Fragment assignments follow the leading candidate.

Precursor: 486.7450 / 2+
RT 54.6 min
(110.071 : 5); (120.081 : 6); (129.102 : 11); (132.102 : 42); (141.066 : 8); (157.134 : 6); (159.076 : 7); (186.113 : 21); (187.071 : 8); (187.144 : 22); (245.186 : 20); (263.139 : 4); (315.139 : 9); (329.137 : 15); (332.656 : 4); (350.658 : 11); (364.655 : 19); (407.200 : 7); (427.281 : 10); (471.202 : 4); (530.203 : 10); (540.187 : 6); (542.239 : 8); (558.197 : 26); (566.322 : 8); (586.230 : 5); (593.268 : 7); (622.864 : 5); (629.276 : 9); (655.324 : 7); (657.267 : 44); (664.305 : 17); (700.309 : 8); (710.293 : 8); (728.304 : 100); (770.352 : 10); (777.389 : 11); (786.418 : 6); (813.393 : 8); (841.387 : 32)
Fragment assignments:
* 132.102 = y1+ +L
* 245.186 = y2+ +L
* 786.418 = y7+
* 187.071 = b2+ +AD
* 558.197 = b5+ +M[Oxidation]SH
* 657.267 = b6+ +V
* 329.137 = b6++
* 728.304 = b7+ +A
* 364.655 = b7++
* 841.387 = b8+ +L
* 540.187 = b5-H2O+
* 593.268 = b6-CH4SO+
* 664.305 = b7-CH4SO+
* 710.293 = b7-H2O+
* 777.389 = b8-CH4SO+
* 159.076 = a2+
* 530.203 = a5+
* 700.309 = a7+
* 813.393 = a8+
* 471.202 = int M[Oxidation]SHV
* 110.071 = Imm-H
Plausible peptides: {"ADM[Oxidation]SHVALL": "99%"}
PTMs: oxidation on M3
Chemical formula: C41H69N11O14S
Explained intensity: 70%
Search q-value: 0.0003
From protein: Coatomer subunit alpha (COPA, P53621)
Residues: 498-506
Neutral mass: 971.475 Da
Order taken from the database: A1-D2, M3-H5

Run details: Material from Homo sapiens was analysed. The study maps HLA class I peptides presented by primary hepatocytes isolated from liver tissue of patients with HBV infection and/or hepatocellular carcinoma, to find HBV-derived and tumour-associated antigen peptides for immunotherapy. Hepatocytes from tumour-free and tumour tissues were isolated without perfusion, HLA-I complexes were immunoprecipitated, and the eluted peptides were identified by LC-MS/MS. The sample: extract: HLA-I bound peptides (immunoprecipitation). A protease was not used on the sample before the peptides were measured. How were the spectra acquired? On Orbitrap Fusion Lumos, using HCD.